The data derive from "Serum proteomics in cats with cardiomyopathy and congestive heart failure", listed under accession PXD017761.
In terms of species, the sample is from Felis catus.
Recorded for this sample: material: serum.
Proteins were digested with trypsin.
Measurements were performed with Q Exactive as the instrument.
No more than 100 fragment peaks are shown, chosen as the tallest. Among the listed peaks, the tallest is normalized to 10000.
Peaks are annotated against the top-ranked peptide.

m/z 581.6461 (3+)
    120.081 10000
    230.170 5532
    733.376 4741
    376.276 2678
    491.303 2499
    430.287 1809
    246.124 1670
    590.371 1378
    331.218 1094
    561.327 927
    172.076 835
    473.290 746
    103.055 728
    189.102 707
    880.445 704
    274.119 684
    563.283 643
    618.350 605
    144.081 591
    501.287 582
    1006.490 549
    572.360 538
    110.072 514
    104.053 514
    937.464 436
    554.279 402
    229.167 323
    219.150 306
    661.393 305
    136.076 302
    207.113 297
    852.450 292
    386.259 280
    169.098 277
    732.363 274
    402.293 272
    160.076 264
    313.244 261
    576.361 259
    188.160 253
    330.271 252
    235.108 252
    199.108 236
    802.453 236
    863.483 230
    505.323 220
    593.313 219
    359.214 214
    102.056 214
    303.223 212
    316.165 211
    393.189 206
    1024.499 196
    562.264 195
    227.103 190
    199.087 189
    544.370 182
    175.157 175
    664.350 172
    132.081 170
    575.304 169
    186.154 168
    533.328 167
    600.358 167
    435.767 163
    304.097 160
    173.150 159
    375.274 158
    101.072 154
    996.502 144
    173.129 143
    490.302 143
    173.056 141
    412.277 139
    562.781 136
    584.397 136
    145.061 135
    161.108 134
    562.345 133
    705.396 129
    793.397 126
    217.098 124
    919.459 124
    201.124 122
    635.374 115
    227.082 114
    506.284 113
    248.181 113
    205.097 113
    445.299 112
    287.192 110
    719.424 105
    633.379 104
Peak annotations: 376.276 y_1 +K(tmt), 491.303 y_2 +D, 590.371 y_3 +V, 863.483 y_6 +GS(-h2o)F, 331.218 b_1 +(tmt)-T, 430.287 b_2 +V, 561.327 b_3 +M, 618.350 b_4 +G, 733.376 b_5 +D, 880.445 b_6 +F, 937.464 b_7 +G, 1006.490 b_8 +S(-h2o), 473.290 y_2-H2O, 572.360 y_3-H2O, 719.424 y_4-H2O, 412.277 b_2-H2O, 919.459 b_7-H2O, 303.223 a_1, 402.293 a_2, 533.328 a_3, 852.450 a_6, 145.061 GD-CO internal, 173.056 GD internal, 189.102 S(-h2o)F-CO internal, 199.087 S(-h2o)F-H2O internal, 205.097 FG internal, 217.098 S(-h2o)F internal, 274.119 FGS(-h2o) internal, 304.097 MGD internal, 316.165 S(-h2o)FV internal, 104.053 immonium M, 120.081 immonium F, 230.170 tag ion
Possible peptides:
- (tmt)-TVMGDFGS(-h2o)FVDK(tmt), probability 0.55
- (tmt)-TVMGDFGSFVD(-h2o)K(tmt), probability 0.05
The peaks do not settle the modification site.
Precursor neutral mass: 1741.916 Da